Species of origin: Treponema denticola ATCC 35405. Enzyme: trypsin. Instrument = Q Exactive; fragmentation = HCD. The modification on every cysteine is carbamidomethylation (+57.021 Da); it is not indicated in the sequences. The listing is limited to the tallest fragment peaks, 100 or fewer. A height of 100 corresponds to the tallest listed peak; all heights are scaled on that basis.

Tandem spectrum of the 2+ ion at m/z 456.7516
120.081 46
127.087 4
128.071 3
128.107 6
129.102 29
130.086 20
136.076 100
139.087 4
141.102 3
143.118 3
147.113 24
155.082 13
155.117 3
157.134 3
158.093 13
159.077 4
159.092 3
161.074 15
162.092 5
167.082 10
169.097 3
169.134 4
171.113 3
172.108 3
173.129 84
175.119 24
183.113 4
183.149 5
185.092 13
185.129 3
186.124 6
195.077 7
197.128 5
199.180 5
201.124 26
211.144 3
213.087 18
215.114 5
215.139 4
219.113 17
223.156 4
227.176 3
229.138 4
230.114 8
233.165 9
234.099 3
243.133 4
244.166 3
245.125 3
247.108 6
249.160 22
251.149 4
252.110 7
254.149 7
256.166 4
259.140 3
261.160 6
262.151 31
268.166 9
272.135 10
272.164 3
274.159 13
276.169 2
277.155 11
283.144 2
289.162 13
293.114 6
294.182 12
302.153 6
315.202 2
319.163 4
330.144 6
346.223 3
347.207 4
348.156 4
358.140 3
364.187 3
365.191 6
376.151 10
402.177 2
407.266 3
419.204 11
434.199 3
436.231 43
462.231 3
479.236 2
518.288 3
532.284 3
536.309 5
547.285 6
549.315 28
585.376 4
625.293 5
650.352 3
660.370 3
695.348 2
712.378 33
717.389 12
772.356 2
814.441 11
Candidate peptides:
  SLYLFGGR (confidence 0.99)
PTMs: none | Monoisotopic mass: 911.4865 Da | Error: +2.3 ppm | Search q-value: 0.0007 | Protein match: Glycosyl transferase, WecB/TagA/CpsF family (TDE_1876, Q73LI6) | Precursor neutral mass: 911.489 Da
What each peak is: 175.119 is y1 +R, 289.162 is y3 +GG, 436.231 is y4 +F, 549.315 is y5 +L, 712.378 is y6 +Y, 201.124 is b2 +SL, 364.187 is b3 +Y, 158.093 is y1-NH3, 215.114 is y2-NH3, 272.135 is y3-NH3, 419.204 is y4-NH3, 532.284 is y5-NH3, 695.348 is y6-NH3, 183.113 is b2-H2O, 173.129 is a2, 233.165 is internal LF-CO, 249.160 is internal LY-CO, 261.160 is internal LF, 277.155 is internal LY, 120.081 is imm. F, 136.076 is imm. Y